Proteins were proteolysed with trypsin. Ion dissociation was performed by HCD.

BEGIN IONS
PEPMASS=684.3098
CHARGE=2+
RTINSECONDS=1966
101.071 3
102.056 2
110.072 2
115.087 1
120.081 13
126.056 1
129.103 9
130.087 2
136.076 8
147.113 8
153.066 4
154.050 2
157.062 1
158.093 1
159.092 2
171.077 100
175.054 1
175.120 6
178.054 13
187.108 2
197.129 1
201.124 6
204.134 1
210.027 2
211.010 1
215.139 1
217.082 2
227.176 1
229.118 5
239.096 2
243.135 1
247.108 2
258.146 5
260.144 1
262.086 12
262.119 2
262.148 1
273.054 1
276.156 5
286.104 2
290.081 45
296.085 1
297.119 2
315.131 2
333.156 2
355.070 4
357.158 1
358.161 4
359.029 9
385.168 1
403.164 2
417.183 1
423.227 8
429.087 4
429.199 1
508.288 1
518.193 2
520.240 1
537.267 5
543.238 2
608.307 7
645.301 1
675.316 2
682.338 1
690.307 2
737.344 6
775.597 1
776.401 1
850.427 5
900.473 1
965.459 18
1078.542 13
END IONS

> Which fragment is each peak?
[(102.056, "imm. E"), (120.081, "imm. F"), (129.103, "y1-H2O"), (130.087, "y1-NH3"), (147.113, "y1"), (201.124, "internal ID-CO"), (215.139, "internal LE-CO"), (229.118, "internal ID"), (243.135, "internal LE"), (258.146, "y2-H2O"), (262.086, "a2"), (262.119, "internal NF"), (276.156, "y2"), (290.081, "b2"), (297.119, "internal EAN-H2O"), (315.131, "internal EAN"), (333.156, "internal ANF"), (358.161, "internal DLE"), (403.164, "b3"), (423.227, "y3"), (429.199, "internal DLEA"), (518.193, "b4"), (520.240, "y4-NH3"), (537.267, "y4"), (608.307, "y5"), (675.316, "prec-H2O^2"), (737.344, "y6"), (850.427, "y7"), (965.459, "y8"), (1078.542, "y9")]

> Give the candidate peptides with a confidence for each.
* (carb)-DMIDLEANFEK, probability 99%